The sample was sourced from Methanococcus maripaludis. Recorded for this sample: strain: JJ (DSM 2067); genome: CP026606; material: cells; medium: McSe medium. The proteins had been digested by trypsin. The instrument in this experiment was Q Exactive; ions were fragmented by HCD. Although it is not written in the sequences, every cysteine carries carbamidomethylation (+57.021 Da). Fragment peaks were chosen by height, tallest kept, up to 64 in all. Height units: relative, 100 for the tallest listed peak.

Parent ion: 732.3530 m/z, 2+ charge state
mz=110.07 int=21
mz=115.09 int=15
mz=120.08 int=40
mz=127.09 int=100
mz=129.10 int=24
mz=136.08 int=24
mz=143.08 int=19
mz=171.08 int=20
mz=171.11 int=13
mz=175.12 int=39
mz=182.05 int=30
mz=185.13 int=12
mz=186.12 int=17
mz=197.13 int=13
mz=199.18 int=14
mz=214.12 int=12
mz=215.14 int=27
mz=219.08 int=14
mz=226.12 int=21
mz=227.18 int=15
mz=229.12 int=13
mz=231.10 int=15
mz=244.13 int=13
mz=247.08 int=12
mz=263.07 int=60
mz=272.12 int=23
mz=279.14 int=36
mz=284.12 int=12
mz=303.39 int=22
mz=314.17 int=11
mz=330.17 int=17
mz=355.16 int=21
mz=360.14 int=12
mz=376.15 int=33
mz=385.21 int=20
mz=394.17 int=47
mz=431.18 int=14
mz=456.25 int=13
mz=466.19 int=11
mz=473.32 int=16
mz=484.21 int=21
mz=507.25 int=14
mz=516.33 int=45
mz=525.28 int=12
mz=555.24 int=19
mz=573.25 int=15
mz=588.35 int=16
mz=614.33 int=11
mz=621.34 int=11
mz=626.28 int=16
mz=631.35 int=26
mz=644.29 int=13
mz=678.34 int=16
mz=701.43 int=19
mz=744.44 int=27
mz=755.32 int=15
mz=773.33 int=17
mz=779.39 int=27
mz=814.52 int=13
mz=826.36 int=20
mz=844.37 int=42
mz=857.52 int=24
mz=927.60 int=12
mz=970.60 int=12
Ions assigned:
* 394.17 = y3
* 844.37 = b9
* 279.14 = y2
* 376.15 = y3-H2O
* 215.14 = y2-CH4SO
* 272.12 = int(EAA)
* 484.21 = b5-H2O
* 226.12 = b3-H2O
* 355.16 = b4-H2O
* 385.21 = int(AEAL)
* 826.36 = b9-H2O
* 555.24 = b6-H2O
* 143.08 = b2
* 773.33 = b8
* 330.17 = y3-CH4SO
* 626.28 = b7-H2O
* 755.32 = b8-H2O
* 573.25 = b6
* 115.09 = a2
* 507.25 = y4
* 431.18 = int(ATEE)
* 244.13 = b3
* 644.29 = b7
* 360.14 = int(TEE)
* 314.17 = int(EAL)
Proposed peptide: AATEEAAEALIDM(+15.99)L
Confidence in the match: secure, 99%
Molecular formula: C61H102N14O25S | Backbone bonds with an ion: 9 of 13 | Measured neutral mass: 1462.691 Da